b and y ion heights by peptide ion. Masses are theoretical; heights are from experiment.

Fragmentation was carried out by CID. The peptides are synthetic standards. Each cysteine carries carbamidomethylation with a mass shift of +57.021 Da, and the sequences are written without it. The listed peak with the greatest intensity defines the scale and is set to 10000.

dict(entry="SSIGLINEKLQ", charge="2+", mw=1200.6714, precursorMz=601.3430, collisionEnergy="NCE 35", ions={175.071: (68, "b2"), 260.160: (1296, "y2"), 288.155: (247, "b3"), 316.174: (5, "y5(2+)"), 345.177: (841, "b4"), 388.255: (1840, "y3"), 429.258: (178, "y7(2+)"), 458.261: (3201, "b5"), 471.766: (109, "b9(2+)"), 514.311: (6455, "y9(2+)"), 517.298: (2010, "y4"), 528.308: (639, "b10(2+)"), 557.827: (215, "y10(2+)"), 571.345: (3452, "b6"), 631.341: (10000, "y5"), 685.388: (652, "b7"), 744.425: (9692, "y6"), 814.430: (1096, "b8"), 857.509: (1444, "y7"), 914.531: (4941, "y8"), 942.525: (1758, "b9"), 1027.615: (250, "y9"), 1055.609: (7568, "b10")})

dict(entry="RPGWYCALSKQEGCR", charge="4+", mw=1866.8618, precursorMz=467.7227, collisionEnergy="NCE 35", ions={156.095: (79, "b3(2+)"), 175.119: (557, "y1"), 196.589: (19, "y3(2+)"), 249.135: (314, "b4(2+)"), 254.161: (1262, "b2"), 259.794: (99, "y6(3+)"), 261.110: (67, "y4(2+)"), 311.183: (334, "b3"), 325.140: (251, "y5(2+)"), 326.499: (975, "y8(3+)"), 330.666: (1478, "b5(2+)"), 335.150: (117, "y2"), 350.178: (955, "y9(3+)"), 389.187: (661, "y6(2+)"), 392.171: (1025, "y3"), 403.522: (2856, "y10(3+)"), 407.206: (419, "b10(3+)"), 410.682: (6128, "b6(2+)"), 432.703: (5557, "y7(2+)"), 446.200: (7808, "b7(2+)"), 449.892: (2627, "b11(3+)"), 457.876: (3123, "y11(3+)"), 489.245: (7812, "y8(2+)"), 492.907: (1594, "b12(3+)"), 497.262: (854, "b4"), 502.742: (3953, "b8(2+)"), 519.903: (732, "y12(3+)"), 521.214: (667, "y4"), 524.764: (10000, "y9(2+)"), 538.910: (1472, "y13(3+)"), 546.258: (523, "b9(2+)"), 565.257: (532, "b14(3+)"), 571.261: (1791, "y14(3+)"), 604.779: (3354, "y10(2+)"), 610.306: (592, "b10(2+)"), 649.272: (260, "y5"), 660.325: (1070, "b5"), 674.335: (345, "b11(2+)"), 686.311: (1176, "y11(2+)"), 767.367: (27, "b13(2+)"), 777.367: (69, "y6"), 779.350: (22, "y12(2+)"), 820.356: (289, "b6"), 856.388: (12, "y14(2+)"), 864.399: (40, "y7"), 891.393: (306, "b7"), 977.483: (10, "y8"), 1004.477: (8, "b8"), 1091.509: (18, "b9"), 1219.604: (11, "b10")})

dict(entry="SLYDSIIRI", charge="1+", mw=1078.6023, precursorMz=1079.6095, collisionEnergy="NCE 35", ions={364.187: (121, "b3"), 401.287: (215, "y3"), 479.214: (266, "b4"), 514.371: (303, "y4"), 566.246: (370, "b5"), 601.403: (10000, "y5"), 679.330: (400, "b6"), 716.430: (345, "y6"), 792.414: (811, "b7"), 879.493: (147, "y7"), 948.515: (2363, "b8")})

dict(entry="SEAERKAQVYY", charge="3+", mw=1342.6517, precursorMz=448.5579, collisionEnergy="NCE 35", ions={182.081: (2544, "y1"), 217.082: (757, "b2"), 288.119: (103, "b3"), 345.145: (609, "y2"), 351.182: (60, "b6(2+)"), 386.205: (70, "y6(2+)"), 386.701: (77, "b7(2+)"), 417.162: (192, "b4"), 444.213: (13, "y3"), 450.730: (3, "b8(2+)"), 464.256: (43, "y7(2+)"), 500.265: (2180, "b9(2+)"), 528.777: (114, "y8(2+)"), 564.296: (3726, "y9(2+)"), 573.263: (532, "b5"), 581.796: (10000, "b10(2+)"), 628.817: (106, "y10(2+)"), 643.309: (22, "y5"), 701.358: (27, "b6"), 771.404: (2, "y6"), 772.395: (10, "b7"), 900.453: (9, "b8"), 999.522: (2, "b9")})